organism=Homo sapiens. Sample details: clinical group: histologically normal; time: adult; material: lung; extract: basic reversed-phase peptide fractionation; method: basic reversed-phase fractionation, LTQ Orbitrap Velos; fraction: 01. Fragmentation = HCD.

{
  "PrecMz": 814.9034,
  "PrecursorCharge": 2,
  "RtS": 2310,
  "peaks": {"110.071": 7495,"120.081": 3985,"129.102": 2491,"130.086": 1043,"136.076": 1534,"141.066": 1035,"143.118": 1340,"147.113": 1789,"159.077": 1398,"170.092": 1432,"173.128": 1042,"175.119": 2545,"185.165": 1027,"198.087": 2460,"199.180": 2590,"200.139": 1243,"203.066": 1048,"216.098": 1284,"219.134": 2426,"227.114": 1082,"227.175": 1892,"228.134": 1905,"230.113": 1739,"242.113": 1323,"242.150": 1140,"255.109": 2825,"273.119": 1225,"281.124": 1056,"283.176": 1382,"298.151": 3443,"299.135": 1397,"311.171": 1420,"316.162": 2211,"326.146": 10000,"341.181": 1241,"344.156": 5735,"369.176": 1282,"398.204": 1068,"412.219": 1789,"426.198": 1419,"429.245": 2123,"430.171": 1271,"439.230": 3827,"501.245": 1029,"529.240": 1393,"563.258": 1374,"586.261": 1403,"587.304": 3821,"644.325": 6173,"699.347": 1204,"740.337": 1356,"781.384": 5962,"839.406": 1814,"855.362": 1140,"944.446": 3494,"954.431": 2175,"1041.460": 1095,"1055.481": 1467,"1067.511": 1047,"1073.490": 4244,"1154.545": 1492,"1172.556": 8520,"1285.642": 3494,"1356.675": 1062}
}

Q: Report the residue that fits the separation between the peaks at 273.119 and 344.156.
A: The gap amounts to 71.037; the matching residue is alanine (A) at residue mass 71.037.

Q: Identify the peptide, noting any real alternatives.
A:
- GGTGAIVEYHGPGVDSI	0.99

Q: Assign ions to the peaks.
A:
m/z 110.07: imm(H)
m/z 136.08: imm(Y)
m/z 141.07: int(GT-H2O)
m/z 159.08: int(GT)
m/z 198.09: b3-H2O
m/z 203.07: int(DS)
m/z 216.10: b3
m/z 219.13: y2
m/z 230.11: int(TGA)
m/z 242.15: int(GAI)
m/z 255.11: b4-H2O
m/z 273.12: b4
m/z 311.17: int(GPGV)
m/z 316.16: a5
m/z 326.15: b5-H2O
m/z 344.16: b5
m/z 369.18: int(PGVD)
m/z 430.17: int(EYH)
m/z 439.23: b6-H2O
m/z 529.24: int(VEYH)
m/z 587.30: y6
m/z 644.33: y7
m/z 781.38: y8
m/z 944.45: y9
m/z 1055.48: y10-H2O
m/z 1073.49: y10
m/z 1154.55: y11-H2O
m/z 1172.56: y11
m/z 1285.64: y12
m/z 1356.68: y13